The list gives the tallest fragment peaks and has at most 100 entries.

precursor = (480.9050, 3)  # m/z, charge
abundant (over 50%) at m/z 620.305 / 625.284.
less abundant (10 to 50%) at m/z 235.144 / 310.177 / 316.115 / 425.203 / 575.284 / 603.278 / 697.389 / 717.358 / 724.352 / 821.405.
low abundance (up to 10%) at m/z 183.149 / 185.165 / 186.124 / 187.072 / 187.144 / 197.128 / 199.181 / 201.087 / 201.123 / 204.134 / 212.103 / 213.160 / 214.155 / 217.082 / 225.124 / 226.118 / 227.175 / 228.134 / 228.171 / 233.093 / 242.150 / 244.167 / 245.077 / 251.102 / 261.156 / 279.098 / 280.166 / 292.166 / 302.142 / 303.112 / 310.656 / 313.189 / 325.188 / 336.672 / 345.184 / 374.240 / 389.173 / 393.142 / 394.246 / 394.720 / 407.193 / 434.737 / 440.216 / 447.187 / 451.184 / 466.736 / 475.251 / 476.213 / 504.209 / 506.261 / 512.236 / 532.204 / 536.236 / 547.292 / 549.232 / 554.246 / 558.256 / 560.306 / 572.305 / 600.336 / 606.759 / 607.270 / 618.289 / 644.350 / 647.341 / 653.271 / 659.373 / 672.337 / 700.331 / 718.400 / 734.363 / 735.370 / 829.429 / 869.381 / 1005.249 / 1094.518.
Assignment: VKYDNPVAEDYK, probability 99%
PTMs: none | Theoretical neutral mass: 1439.6933 Da | Precursor error: -0.1 ppm | Matched intensity: 64% | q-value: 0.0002 | From protein: ADP-ribosylation factor GTPase-activating protein GCS1 (GCS1, P35197) | Location: 104-115 | Protein's organism: Saccharomyces cerevisiae | Precursor neutral mass: 1439.693 Da | Residues whose order the peaks leave open: V1-K2, Y3-D4, Y11-K12
Explained peaks: 197.13 is int(PV) | 201.09 is int(AE) | 212.10 is int(NP) | 217.08 is int(ED-CO) | 228.17 is b2 | 245.08 is int(ED) | 251.10 is int(YD-CO) | 279.10 is int(YD) | 292.17 is y2-H2O | 302.14 is b5-NH3++ | 310.18 is y2 | 310.66 is b5++ | 316.12 is int(AED) | 393.14 is int(YDN) | 407.19 is y3-H2O | 425.20 is y3 | 506.26 is b4 | 512.24 is int(PVAED) | 536.24 is y4-H2O | 554.25 is y4 | 603.28 is b5-NH3 | 607.27 is y10++ | 620.31 is b5 | 625.28 is y5 | 700.33 is b6-NH3 | 717.36 is b6 | 724.35 is y6 | 821.41 is y7

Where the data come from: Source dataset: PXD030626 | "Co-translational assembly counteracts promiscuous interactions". Sample source (organism): Saccharomyces cerevisiae. Recorded for this sample: material: affinity pull-down eluate. Protease used: trypsin. Instrument used: Orbitrap Fusion Lumos. Fragment m/z values are singly charged equivalents where a charge could be assigned, and as recorded otherwise.